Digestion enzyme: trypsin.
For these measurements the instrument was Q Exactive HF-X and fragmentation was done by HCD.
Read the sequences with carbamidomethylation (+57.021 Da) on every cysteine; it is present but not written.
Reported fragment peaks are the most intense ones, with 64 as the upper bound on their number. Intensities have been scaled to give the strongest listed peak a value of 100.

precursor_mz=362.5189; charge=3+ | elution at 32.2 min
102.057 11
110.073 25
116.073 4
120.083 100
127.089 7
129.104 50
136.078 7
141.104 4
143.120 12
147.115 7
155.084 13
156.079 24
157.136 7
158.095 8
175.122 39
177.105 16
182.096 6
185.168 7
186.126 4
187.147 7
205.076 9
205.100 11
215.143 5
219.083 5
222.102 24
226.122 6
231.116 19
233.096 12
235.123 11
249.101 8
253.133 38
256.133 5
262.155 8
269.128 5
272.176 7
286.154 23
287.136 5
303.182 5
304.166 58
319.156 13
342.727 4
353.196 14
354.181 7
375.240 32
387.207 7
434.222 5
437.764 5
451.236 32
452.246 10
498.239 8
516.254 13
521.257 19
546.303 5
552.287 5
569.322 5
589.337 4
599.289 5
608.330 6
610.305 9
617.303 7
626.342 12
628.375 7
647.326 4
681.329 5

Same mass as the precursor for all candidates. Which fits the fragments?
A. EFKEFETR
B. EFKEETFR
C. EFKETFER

Candidate C.

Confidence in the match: secure, 99%
Peak labels: 120.083: imm. F, 304.166: y2, 175.122: y1, 451.236: y3, 286.154: y2-H2O, 516.254: b4-H2O, 102.057: a1, 158.095: y1-NH3, 617.303: b5-H2O, 387.207: b3-H2O, 226.122: y3^2, 287.136: y2-NH3, 681.329: y5, 552.287: y4